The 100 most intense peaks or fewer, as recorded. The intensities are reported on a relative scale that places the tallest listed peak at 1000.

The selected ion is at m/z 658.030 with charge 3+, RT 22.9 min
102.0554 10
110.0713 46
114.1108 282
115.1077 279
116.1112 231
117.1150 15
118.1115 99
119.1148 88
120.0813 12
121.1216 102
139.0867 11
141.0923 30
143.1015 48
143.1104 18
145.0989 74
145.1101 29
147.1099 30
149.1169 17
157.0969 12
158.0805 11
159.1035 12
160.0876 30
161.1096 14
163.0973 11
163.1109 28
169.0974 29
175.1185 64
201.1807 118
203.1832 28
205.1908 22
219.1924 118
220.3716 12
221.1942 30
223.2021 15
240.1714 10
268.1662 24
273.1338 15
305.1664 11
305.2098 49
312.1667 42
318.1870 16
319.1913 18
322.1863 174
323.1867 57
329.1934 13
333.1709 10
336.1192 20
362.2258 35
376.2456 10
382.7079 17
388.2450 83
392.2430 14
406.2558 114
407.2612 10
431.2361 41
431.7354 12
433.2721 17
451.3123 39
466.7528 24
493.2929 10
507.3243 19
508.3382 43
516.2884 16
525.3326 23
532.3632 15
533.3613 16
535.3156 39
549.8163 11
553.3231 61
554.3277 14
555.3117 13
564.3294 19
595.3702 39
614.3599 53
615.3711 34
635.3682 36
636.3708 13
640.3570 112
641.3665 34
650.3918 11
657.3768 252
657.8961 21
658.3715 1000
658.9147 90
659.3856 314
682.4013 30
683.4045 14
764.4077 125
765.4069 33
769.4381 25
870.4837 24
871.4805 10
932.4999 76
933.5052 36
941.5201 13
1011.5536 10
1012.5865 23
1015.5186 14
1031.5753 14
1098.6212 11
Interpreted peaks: {"114.1108": "reporter", "115.1077": "reporter", "116.1112": "reporter", "764.4077": "b5", "121.1216": "reporter", "118.1115": "reporter", "119.1148": "reporter", "932.4999": "b7", "305.2098": "intact tag", "508.3382": "y2", "595.3702": "y3", "451.3123": "y1", "933.5052": "b7 isotope", "635.3682": "b4", "765.4069": "b5 isotope", "682.4013": "y4", "769.4381": "y5", "870.4837": "y6", "564.3294": "b3", "117.1150": "reporter", "1031.5753": "b8", "392.2430": "b1", "683.4045": "y4 isotope", "636.3708": "b4 isotope", "941.5201": "y7", "102.0554": "immonium E", "871.4805": "y6 isotope", "493.2929": "b2"}
Peptide: (itraq8)-STAAEPAVATSSSGK(itraq8)
Est. probability: 0.99
Modifications: an iTRAQ 8-plex tag on the N-terminus and an iTRAQ 8-plex tag on K15; Elemental formula: C69[13C]14H142N22[15N]2O30; Monoisotopic mass: 1971.0734 Da; Intensity explained: 32%; Bonds covered: 13 of 14; From protein: Medium-chain specific acyl-CoA dehydrogenase, mitochondrial (C7M84_025422, A0A423TY88); Protein's organism: Penaeus vannamei

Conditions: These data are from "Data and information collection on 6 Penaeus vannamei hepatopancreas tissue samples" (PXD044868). In terms of species, the sample is from Penaeus vannamei. The sample: material: hepatopancreas; treatment: white spot syndrome virus infection; time: 12 h post infection. Digestion: trypsin. Measurements were performed with Q Exactive HF as the instrument.